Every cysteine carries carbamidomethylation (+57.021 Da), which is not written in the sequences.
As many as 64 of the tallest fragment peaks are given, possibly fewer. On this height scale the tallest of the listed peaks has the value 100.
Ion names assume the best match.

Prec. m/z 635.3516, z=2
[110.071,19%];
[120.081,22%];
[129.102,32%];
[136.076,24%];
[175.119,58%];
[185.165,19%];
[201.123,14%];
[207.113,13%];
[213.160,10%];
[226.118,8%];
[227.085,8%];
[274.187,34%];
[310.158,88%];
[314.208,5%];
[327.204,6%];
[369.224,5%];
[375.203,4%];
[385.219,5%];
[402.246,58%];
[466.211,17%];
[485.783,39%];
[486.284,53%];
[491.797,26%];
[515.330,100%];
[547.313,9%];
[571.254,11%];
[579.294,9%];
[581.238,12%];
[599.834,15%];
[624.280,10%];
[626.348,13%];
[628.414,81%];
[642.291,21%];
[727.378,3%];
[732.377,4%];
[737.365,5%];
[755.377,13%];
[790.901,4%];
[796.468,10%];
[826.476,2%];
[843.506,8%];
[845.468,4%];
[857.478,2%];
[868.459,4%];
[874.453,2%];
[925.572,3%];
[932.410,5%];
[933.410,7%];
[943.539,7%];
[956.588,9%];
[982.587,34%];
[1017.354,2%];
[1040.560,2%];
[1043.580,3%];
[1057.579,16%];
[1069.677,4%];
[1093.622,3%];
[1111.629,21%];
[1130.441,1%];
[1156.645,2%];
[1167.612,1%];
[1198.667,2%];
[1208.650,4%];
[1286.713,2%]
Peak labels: y1 175.119; y2 274.187; y3-NH3 385.219; y3 402.246; y6++ 491.797; y4 515.330; y7-H2O++ 547.313; internal SEK[+226.0776] 571.254; y8++ 599.834; b4-H2O 624.280; p-H2O++ 626.348; y5 628.414; b4 642.291; a5 727.378; b5-H2O 737.365; b5 755.377; b6 868.459; y6 982.587; y7-H2O 1093.622; y7 1111.629; y8 1198.667
Proposed peptide: ASEK[+226.0776]ILQVR
Assignment confidence: 0.90
Mods: biotinylation on K4 | Chemical formula: C55H96N16O16S | Calculated monoisotopic mass: 1268.6911 Da | Cleavages seen: 8 of 8 | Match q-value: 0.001 | Protein match: Treacle protein (TCOF1, Q13428) | Protein positions: 293-301 | Precursor neutral mass: 1268.689 Da | Stretches of unproven order: none

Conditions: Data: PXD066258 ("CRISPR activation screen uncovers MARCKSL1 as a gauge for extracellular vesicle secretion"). Taxon: Homo sapiens. Cleavage enzyme: trypsin. Method used for fragmentation: HCD.